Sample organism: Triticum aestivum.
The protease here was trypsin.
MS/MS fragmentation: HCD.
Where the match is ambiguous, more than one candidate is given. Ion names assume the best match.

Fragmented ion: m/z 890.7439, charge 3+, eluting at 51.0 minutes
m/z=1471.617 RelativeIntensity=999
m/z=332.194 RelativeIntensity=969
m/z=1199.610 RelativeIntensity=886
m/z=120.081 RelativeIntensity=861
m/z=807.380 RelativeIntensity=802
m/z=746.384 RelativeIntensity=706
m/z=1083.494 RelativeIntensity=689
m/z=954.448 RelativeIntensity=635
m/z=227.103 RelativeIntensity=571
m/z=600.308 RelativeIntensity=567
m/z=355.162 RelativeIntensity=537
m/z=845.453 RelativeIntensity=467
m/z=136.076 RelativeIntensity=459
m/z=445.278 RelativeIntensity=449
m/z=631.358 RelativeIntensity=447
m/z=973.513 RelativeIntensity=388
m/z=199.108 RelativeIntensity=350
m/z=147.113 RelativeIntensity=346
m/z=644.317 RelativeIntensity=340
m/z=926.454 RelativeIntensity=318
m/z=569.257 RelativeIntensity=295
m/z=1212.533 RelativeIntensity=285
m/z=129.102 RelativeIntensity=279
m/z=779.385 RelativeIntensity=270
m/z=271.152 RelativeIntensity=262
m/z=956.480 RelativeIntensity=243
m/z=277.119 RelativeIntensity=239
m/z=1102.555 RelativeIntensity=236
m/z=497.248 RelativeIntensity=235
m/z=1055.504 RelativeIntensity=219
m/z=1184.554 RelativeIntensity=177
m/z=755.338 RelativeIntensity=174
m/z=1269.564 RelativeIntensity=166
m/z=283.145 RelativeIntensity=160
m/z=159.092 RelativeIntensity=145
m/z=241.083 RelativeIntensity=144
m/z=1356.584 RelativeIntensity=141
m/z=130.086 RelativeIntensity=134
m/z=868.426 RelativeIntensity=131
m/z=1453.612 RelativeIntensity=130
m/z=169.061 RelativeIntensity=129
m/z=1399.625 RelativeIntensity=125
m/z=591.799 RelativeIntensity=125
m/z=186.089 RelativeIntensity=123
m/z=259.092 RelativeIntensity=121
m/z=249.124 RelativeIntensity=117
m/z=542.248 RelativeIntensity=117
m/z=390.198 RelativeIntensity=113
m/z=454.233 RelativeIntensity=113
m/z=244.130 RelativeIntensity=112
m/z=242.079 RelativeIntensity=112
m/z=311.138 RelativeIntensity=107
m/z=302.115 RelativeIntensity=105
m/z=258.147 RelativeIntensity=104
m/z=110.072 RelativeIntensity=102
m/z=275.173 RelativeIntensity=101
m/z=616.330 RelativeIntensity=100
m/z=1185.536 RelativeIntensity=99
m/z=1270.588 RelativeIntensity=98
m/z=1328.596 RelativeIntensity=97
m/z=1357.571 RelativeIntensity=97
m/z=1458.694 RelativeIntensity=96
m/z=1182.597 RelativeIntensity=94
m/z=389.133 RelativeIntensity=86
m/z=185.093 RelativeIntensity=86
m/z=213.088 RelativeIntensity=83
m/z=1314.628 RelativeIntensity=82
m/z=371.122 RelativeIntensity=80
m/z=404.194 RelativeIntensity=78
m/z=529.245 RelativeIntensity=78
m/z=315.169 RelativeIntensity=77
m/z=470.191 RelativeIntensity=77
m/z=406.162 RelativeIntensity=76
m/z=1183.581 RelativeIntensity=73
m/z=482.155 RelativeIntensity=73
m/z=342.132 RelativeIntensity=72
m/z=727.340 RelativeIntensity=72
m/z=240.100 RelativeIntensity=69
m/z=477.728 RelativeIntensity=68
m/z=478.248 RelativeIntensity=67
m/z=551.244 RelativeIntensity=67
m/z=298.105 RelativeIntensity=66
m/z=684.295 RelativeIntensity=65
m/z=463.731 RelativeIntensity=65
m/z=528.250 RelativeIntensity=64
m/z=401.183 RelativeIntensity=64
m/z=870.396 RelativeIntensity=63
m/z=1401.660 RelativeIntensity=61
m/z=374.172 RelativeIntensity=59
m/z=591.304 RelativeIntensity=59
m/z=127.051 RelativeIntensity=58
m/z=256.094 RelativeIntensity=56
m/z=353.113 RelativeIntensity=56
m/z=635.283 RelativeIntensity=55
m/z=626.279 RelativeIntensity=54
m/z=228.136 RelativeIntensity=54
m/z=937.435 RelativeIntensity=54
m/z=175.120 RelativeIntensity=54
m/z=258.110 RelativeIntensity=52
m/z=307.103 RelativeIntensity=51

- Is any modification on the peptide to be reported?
  None.

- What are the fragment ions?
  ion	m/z
y1 +K	147.113
y2 +Q	275.173
y3 +G	332.194
y4 +I	445.278
y5 +W	631.358
y6 +D	746.384
y7 +V	845.453
y8 +Q	973.513
y9 +E	1102.555
y10 +P	1199.610
y10^2+	600.308
y11 +D	1314.628
y12 +S	1401.660
y13 +G	1458.694
b3 +GGR	271.152
b5 +PE	497.248
b5^2+	249.124
b6 +F	644.317
b7 +Y	807.380
b7^2+	404.194
b8 +F	954.448
b8^2+	477.728
b9 +E	1083.494
b9^2+	542.248
b10 +E	1212.533
b11 +G	1269.564
b11^2+	635.283
b12 +S	1356.584
b13 +D	1471.617
y1-18	129.102
y1-17	130.086
y2-17	258.147
y3-17	315.169
y8-17	956.480
y10-18^2+	591.304
y10-17^2+	591.799
b11-18^2+	626.279
b13-18	1453.612
a7	779.385
a8	926.454
a9	1055.504
a12	1328.596
int(DP-28)	185.093
int(GQ)	186.089
int(PE-28)	199.108
int(DP)	213.088
int(PE)	227.103
int(QV)	228.136
int(EQ-18)	240.100
int(EE-18)	241.083
int(EQ)	258.110
int(EE)	259.092
int(EF)	277.119
int(FY-28)	283.145
int(DW)	302.115
int(FY)	311.138
int(DPE)	342.132
int(PEQ)	355.162
int(PEF)	374.172
int(EGSD)	389.133
int(VDW)	401.183
int(FEE)	406.162
int(PEQV)	454.233
int(DPEQ)	470.191
int(QVDW)	529.245
int(PEQVD)	569.257
int(PEQVDW)	755.338
imm(F)	120.081
imm(Y)	136.076
imm(W)	159.092

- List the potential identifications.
  GGRPEFYFEEGSDPEQVDWIGQK (confident, 99%)

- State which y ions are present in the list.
  y1, y2, y3, y4, y5, y6, y7, y8, y9, y10, y11, y12 and y13.

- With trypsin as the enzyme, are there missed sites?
  The peptide contains none.

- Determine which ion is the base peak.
  m/z 1471.617 is assigned as b13, that is, the first 13 residues (GGRPEFYFEEGSD), charge 1+.

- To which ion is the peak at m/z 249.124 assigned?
  The peak at m/z 249.124 is b5^2+: the first 5 residues (GGRPE), charge 2+.